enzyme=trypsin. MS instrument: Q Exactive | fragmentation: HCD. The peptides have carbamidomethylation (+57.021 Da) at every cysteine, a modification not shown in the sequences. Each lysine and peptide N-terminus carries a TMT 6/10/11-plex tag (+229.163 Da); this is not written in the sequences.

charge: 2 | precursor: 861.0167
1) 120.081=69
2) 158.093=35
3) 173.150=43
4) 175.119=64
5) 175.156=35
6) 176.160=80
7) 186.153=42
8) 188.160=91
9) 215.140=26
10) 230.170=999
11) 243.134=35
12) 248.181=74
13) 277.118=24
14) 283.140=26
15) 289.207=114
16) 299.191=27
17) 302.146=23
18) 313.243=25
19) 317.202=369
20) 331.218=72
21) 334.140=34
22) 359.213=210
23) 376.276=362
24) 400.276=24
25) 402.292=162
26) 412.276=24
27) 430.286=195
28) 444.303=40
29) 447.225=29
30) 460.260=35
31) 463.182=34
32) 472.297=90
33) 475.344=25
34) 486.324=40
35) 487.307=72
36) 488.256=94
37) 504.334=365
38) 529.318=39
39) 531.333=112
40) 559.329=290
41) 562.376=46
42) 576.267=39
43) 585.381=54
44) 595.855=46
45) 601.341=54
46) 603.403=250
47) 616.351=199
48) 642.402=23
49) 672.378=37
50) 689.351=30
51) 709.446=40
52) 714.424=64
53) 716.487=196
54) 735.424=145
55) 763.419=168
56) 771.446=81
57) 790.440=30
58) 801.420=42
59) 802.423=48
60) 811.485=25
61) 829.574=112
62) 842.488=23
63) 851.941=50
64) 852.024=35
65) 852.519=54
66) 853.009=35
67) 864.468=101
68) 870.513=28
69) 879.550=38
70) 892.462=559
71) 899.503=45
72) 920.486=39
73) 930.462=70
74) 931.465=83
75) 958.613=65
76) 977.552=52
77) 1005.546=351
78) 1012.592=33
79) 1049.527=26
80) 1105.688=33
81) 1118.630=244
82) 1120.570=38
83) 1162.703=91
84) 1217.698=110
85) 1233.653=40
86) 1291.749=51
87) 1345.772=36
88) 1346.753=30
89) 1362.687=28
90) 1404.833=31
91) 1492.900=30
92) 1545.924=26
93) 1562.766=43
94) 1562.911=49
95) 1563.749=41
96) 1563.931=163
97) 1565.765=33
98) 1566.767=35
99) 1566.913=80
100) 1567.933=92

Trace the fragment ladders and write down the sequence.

Precursor m/z = 861.0167, charge = 2+, neutral mass = 1720.019 Da.

y ladder (C-terminus first), start = water + proton (19.018):
y1 376.276: +357.258 = K(+229.16)
y2 504.334: +128.058 = Q
y3 603.403: +99.069 = V
y4 716.487: +113.084 = L/I
y5 829.574: +113.087 = L/I
y6 958.613: +129.039 = E
y7 1105.688: +147.075 = F
y8 1162.703: +57.015 = G
y9 1291.749: +129.046 = E
y10 1404.833: +113.084 = L/I
Delta mass, final y ion to intact peptide (MH+): 316.19 = S with the terminal +229.16

Start at 1.007 (a proton) and follow the b series from the N-terminus:
b1 317.202: +316.195 = S with the terminal +229.16
b2 430.286: +113.084 = L/I
b3 559.329: +129.043 = E
b4 616.351: +57.022 = G
b5 763.419: +147.068 = F
b6 892.462: +129.043 = E
b7 1005.546: +113.084 = L/I
b8 1118.630: +113.084 = L/I
b9 1217.698: +99.068 = V
(MH+ - H2O) less the final b ion: 485.32 = a gap consistent with K(+229.16) + Q

The peptide that matches is SIEGFEILVQK, with a calculated mass of 1720.018 Da. These steps cannot tell L from I.

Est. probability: 99%
Identified fragments: immonium F 120.081; int(IE-CO) 215.140; whole tag 230.170; int(IE) 243.134; int(FE) 277.118; a1+ 289.207; b1+ 317.202; int(EGF) 334.140; y1+ 376.276; a2+ 402.292; b2-H2O+ 412.276; b2+ 430.286; int(IEGF) 447.225; int(EGFE) 463.182; y2-H2O+ 486.324; y2-NH3+ 487.307; y2+ 504.334; a3+ 531.333; b3+ 559.329; y3+ 603.403; b4+ 616.351; y4+ 716.487; a5+ 735.424; b5+ 763.419; y5+ 829.574; a6+ 864.468; b6+ 892.462; y6+ 958.613; a7+ 977.552; b7+ 1005.546; y7+ 1105.688; b8+ 1118.630; y8+ 1162.703; b9+ 1217.698; y9+ 1291.749; y10+ 1404.833
Likely also present: EELAEELASSLSGR, charge 2, m/z 860.45; its peaks: y1+ 175.119; b2+ 488.256; b3+ 601.341; b4+ 672.378; y8+ 790.440; b5+ 801.420; b6+ 930.462